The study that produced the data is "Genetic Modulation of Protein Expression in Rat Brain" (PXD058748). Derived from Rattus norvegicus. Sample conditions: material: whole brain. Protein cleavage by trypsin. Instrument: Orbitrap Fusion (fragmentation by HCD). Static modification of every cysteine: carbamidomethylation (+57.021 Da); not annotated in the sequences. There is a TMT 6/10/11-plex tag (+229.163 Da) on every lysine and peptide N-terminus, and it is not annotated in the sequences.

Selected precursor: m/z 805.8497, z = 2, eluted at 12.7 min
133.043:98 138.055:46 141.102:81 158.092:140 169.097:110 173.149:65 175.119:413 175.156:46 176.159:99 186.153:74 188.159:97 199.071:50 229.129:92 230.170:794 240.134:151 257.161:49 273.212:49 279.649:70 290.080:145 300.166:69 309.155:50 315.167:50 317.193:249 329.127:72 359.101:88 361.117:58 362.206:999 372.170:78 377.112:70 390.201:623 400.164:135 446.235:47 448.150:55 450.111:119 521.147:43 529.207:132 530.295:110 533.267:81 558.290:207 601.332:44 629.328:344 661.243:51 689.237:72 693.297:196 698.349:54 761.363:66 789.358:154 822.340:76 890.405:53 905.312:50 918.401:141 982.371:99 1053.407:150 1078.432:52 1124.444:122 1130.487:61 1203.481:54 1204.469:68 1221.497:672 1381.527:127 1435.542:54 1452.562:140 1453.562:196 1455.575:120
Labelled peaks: 175.119 -> y1 +R, 317.193 -> y3 +AA, 446.235 -> y4 +E, 533.267 -> y5 +S, 693.297 -> y6 +C, 822.340 -> y7 +E, 982.371 -> y8 +C, 1053.407 -> y9 +A, 1124.444 -> y10 +A, 1221.497 -> y11 +P, 390.201 -> b1 +C, 558.290 -> b3 +PA, 629.328 -> b4 +A, 789.358 -> b5 +C, 918.401 -> b6 +E, 1078.432 -> b7 +C, 158.092 -> y1-NH3, 229.129 -> y2-NH3, 300.166 -> y3-NH3, 1203.481 -> y11-H2O, 1204.469 -> y11-NH3, 362.206 -> a1, 530.295 -> a3, 601.332 -> a4, 761.363 -> a5, 890.405 -> a6, 141.102 -> PA-CO internal, 169.097 -> PA internal, 240.134 -> PAA internal, 290.080 -> CE internal, 359.101 -> ECS-H2O internal, 361.117 -> ACE internal, 377.112 -> ECS internal, 400.164 -> PAAC internal, 448.150 -> CSEA internal, 450.111 -> CEC internal, 521.147 -> ACEC internal, 529.207 -> PAACE internal, 689.237 -> PAACEC internal, 133.043 -> immonium C(cam), 230.170 -> intact tag
Candidate: CPAACECSEAAR
P(correct): 0.99
Theoretical neutral mass: 1609.6850 Da | Protein's organism: Rattus norvegicus | Residues the ladder does not order: none